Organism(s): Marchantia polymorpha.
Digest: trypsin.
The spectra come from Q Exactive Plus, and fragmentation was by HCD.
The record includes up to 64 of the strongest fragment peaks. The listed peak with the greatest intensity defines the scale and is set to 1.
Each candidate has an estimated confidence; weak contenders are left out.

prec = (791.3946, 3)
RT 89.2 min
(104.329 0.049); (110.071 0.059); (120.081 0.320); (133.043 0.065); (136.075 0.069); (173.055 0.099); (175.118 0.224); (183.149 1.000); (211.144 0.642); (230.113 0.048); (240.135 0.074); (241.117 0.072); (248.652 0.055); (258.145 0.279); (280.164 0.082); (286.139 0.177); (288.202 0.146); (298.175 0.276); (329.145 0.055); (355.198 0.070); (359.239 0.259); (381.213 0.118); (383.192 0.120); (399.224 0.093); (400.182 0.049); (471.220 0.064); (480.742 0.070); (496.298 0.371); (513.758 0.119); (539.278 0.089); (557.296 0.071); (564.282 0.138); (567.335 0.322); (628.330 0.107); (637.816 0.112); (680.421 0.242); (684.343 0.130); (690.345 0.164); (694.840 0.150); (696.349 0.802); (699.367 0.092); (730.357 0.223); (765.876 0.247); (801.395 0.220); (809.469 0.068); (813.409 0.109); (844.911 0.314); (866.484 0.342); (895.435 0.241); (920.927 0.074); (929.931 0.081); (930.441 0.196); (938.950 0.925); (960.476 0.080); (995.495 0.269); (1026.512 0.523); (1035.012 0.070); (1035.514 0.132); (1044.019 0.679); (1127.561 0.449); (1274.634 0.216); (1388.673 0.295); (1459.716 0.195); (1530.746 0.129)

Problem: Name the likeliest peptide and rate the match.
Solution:
1. N[Deamidated]GIPLSTSAAANFTC[Carbamidomethyl]GELAHALR, 0.98

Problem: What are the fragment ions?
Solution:
mz,ion
110.071,Imm-H
120.081,Imm-F
133.043,Imm-C(cam)
173.055,b2
175.118,y1
183.149,internal IP-CO
211.144,internal IP
230.113,internal SAA
248.652,y4++
258.145,a3
280.164,internal PLS-H2O
286.139,b3
288.202,y2
298.175,internal PLS
355.198,a4
359.239,y3
383.192,b4
399.224,internal PLST
496.298,y4
513.758,y9++
564.282,y10++
567.335,y5
637.816,y11++
680.421,y6
694.840,y12++
696.349,y20+++
730.357,y13++
765.876,y14++
801.395,y15++
809.469,y7
844.911,y16++
866.484,y8
895.435,y17++
930.441,y18-NH3++
938.950,y18++
995.495,y19++
1026.512,y9
1035.012,y20-H2O++
1035.514,y20-NH3++
1044.019,y20++
1127.561,y10
1274.634,y11
1388.673,y12
1459.716,y13
1530.746,y14